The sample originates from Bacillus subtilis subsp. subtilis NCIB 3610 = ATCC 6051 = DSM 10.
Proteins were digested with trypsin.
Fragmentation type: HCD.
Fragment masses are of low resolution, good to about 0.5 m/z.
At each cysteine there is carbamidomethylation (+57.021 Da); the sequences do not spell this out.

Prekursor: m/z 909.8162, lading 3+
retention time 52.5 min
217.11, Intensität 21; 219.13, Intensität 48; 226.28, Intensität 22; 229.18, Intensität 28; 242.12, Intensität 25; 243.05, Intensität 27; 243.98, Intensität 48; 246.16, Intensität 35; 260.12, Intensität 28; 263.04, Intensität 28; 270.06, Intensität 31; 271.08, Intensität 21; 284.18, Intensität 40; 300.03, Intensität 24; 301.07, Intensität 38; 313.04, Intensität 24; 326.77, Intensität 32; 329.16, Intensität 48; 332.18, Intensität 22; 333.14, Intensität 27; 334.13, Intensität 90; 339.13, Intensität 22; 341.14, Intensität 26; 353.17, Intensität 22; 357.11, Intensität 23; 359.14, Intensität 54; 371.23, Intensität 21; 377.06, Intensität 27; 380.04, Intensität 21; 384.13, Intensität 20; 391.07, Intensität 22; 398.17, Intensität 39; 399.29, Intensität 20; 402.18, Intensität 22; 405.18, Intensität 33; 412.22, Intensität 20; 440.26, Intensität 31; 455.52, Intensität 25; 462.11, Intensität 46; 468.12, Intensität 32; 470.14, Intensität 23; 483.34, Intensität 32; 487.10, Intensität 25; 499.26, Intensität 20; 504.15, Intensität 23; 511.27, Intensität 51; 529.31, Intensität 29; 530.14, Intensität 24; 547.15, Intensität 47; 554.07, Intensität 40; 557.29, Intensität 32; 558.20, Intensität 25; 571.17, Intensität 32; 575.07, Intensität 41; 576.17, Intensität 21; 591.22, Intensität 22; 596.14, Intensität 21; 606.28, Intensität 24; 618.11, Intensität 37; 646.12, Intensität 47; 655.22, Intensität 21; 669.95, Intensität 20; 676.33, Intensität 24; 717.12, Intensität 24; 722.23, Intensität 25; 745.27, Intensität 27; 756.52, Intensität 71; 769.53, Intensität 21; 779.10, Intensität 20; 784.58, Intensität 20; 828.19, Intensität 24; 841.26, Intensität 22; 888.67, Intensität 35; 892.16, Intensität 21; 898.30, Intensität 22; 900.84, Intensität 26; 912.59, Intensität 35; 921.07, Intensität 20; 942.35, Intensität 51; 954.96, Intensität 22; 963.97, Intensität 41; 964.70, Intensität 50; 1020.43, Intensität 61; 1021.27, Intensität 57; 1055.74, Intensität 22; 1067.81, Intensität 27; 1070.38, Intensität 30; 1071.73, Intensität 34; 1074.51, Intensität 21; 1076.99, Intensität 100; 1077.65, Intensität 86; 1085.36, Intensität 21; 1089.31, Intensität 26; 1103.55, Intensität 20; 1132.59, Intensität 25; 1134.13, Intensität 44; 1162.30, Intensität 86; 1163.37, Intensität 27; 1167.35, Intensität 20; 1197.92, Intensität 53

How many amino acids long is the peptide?
Peptide length = 24 residues.

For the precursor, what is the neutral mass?
2726.427 Da, from (m/z − 1.00728) × 3.

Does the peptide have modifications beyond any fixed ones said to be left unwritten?
Yes, it carries oxidation on M2.

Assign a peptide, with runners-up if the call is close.
1. AM[Oxidation]DAGIILSNTYHLWLRPGQDIVK (99%)

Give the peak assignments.
b2 219.13 | y2 246.16 | b3 334.13 | y3 359.14 | b4 405.18 | b5 462.11 | b6 575.07 | b6 M+1 576.17 | y7 756.52 | y8 912.59 | y16²⁺ 963.97 | y17²⁺ 1020.43 | y18²⁺ 1076.99 | b11 1103.55 | y19²⁺ 1134.13 | y20²⁺ 1162.30 | y21²⁺ 1197.92

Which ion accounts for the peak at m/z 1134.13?
The ion y19²⁺ gives the peak at m/z 1134.13; it corresponds to the last 19 residues (IILSNTYHLWLRPGQDIVK), charge 2+.